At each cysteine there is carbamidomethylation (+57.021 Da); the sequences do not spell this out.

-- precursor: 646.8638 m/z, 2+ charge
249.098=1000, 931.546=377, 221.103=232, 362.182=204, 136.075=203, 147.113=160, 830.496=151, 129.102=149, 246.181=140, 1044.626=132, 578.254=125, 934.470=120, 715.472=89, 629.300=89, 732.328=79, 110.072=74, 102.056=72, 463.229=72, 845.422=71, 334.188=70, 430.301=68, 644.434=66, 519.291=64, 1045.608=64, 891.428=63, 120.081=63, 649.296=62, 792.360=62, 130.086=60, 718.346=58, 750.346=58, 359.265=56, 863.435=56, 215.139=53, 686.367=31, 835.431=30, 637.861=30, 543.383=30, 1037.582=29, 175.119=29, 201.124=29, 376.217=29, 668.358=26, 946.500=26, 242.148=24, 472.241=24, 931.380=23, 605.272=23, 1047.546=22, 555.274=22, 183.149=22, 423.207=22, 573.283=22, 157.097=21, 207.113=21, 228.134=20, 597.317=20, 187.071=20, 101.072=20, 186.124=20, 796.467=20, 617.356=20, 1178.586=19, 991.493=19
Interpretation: [Gln->pyro-Glu]-QHITDATLAIVK, probability 0.99
Modified residues: cyclisation to pyroglutamate on the N-terminus | Precursor mass error: -0.4 ppm | Share of listed intensity explained: 74% | Protein: Acylglycerol kinase, mitochondrial (AGK, Q53H12) | Position in protein: 173-184 | Order not shown by the fragments: Q1-H2
Fragment assignments:
101.072 imm. Q
110.072 imm. H
129.102 y1-H2O
130.086 y1-NH3
147.113 y1
187.071 int(DA)
215.139 int(IT)
221.103 a2
246.181 y2
249.098 b2
334.188 a3
359.265 y3
362.182 b3
423.207 b8-H2O++
430.301 y4
463.229 b4
543.383 y5
578.254 b5
637.861 precursor-H2O++
644.434 y6
649.296 b6
715.472 y7
732.328 b7-H2O
750.346 b7
830.496 y8
845.422 b8-H2O
931.546 y9
934.470 b9
1044.626 y10
1047.546 b10

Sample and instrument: Sampled organism(s): Homo sapiens. Sample details: run type: fraction series; strain: Hep3B; material: cells; health: hepatocellular carcinoma; method: Q Exactive, data-dependent LC-MS/MS; fraction: fraction 7. The technique used to fragment the peptides was HCD.